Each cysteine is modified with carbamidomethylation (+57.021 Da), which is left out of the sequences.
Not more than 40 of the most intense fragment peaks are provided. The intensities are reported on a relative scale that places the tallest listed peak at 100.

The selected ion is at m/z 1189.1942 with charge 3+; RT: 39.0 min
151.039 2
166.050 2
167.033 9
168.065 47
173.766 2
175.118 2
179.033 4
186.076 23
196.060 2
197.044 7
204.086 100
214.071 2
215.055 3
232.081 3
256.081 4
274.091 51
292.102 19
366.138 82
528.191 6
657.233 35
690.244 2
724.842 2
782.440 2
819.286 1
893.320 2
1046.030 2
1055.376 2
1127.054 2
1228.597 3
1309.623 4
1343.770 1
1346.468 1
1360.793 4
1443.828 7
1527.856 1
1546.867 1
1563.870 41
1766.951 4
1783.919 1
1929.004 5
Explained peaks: -
Sequences that fit: no confident match
Observed mass: 3564.561 Da

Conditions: Digestion was done with trypsin. Fragmentation: HCD.